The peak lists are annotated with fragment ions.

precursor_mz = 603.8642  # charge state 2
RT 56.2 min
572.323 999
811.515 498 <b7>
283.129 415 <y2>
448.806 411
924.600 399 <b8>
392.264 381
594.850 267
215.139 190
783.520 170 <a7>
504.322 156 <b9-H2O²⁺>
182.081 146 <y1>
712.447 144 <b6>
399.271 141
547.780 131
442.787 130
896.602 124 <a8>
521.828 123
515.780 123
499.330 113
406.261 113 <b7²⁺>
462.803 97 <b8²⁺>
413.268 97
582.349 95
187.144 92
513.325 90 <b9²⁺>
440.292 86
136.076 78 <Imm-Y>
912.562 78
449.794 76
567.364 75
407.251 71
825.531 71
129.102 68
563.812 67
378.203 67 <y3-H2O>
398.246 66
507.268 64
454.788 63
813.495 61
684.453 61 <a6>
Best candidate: SRLKNLVLTY
Est. probability: 0.90
Monoisotopic mass: 1205.7132 Da | Precursor error: +0.5 ppm | Bonds covered: 4 of 9 | Source protein: Guanylate-binding protein 5 (GBP5, Q96PP8) | Position in protein: 289-298 | Neutral mass: 1205.714 Da

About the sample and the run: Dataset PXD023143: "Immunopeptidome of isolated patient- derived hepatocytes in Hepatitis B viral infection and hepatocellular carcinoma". The sample was prepared from Homo sapiens. Experimental condition: extract: HLA-I bound peptides (immunoprecipitation). The peptides were not produced by a protease digestion step. The fragmentation method was HCD, and the measurements were made on Orbitrap Fusion Lumos.